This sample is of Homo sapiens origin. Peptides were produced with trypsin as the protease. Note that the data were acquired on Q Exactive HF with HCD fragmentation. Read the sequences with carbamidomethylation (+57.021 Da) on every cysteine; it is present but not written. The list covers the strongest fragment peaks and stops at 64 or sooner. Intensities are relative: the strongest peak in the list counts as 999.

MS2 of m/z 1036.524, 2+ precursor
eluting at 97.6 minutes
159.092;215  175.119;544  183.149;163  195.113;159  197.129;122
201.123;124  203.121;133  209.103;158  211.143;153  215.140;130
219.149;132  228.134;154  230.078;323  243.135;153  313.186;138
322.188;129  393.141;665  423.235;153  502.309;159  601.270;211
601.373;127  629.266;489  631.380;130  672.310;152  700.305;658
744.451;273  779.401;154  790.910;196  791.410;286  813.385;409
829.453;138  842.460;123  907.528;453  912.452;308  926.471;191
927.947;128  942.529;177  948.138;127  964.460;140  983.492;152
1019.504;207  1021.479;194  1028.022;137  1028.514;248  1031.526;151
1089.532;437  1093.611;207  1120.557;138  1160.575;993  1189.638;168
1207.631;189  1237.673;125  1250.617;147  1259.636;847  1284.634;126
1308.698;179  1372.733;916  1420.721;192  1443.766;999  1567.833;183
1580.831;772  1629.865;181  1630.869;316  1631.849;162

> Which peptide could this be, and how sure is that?
#1 NDYVHALVAYFNIEFTR, probability 99%

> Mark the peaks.
175.119 → y1
423.235 → y3
779.401 → y6
926.471 → y7
1089.532 → y8
1160.575 → y9
1259.636 → y10
1372.733 → y11
1443.766 → y12
1580.831 → y13
790.910 → y13^2
230.078 → b2
393.141 → b3
629.266 → b5
700.305 → b6
813.385 → b7
912.452 → b8
983.492 → b9
601.270 → a5
672.310 → a6
209.103 → HA internal
215.140 → IE-CO internal
228.134 → NI internal
243.135 → IE internal
322.188 → HAL internal
791.410 → y13^2+i